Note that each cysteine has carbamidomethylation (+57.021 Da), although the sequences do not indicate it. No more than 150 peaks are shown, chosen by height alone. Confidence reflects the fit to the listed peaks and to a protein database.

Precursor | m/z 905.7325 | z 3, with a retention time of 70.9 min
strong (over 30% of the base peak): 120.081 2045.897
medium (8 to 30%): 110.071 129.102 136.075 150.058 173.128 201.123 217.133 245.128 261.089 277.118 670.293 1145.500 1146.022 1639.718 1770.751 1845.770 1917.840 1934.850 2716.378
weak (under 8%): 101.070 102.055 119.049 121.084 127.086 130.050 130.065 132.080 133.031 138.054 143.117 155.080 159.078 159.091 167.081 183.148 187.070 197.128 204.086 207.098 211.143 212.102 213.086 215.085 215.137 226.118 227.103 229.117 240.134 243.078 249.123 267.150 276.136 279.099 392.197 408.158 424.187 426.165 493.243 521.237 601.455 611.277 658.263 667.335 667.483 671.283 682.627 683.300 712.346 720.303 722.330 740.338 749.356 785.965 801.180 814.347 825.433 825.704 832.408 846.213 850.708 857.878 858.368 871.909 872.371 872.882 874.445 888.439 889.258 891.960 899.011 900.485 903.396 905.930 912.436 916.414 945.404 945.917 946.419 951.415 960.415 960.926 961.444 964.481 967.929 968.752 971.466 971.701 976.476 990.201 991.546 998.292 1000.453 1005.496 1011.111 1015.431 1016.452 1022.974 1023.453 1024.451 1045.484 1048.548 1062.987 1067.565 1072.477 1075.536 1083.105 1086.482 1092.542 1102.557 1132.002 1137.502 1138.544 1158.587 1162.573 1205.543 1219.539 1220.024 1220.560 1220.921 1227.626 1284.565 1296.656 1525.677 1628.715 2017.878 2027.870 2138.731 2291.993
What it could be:
1. SLMSPSHYGPPSFHNMFQPFFEM - highly likely, 90%
Explained intensity: 59%
Bonds covered: 12 of 22
Source protein: Clusterin (Clu, Q06890)
Residues: 227-249
Taxon: Mus musculus
Observed mass: 2714.176 Da
Stretches of unproven order: S1-L2, M3-H7, P10-H14, P19-F20
Assignments: y1 = 150.058, y2 = 279.099, y3 = 426.165, y5 = 670.293, y7 = 945.404, b2 = 201.123, b7 = 740.338, b8 = 903.396, b9 = 960.415, b14 = 1525.677, b15 = 1639.718, b16 = 1770.751, b17 = 1917.840, b18 = 2045.897, b18++ = 1023.453, b20++ = 1145.500, y2-H2O = 261.089, y3-H2O = 408.158, b7-H2O = 722.330, b18-H2O = 2027.870, b19-H2O++ = 1062.987, a2 = 173.128, int GP-CO = 127.086, int GP = 155.080, int QP = 226.118, int LM = 245.128, int FE-CO = 249.123, int FE = 277.118, int PFF = 392.197, int FFE = 424.187, int PFFE = 521.237, imm Q = 101.070, imm E = 102.055, imm H = 110.071, imm F = 120.081, imm Y = 136.075, imm F isotope = 121.084

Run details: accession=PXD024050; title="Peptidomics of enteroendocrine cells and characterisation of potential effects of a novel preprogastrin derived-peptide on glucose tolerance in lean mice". Organism: Mus musculus. Protease: none. Analysis was carried out on Q Exactive.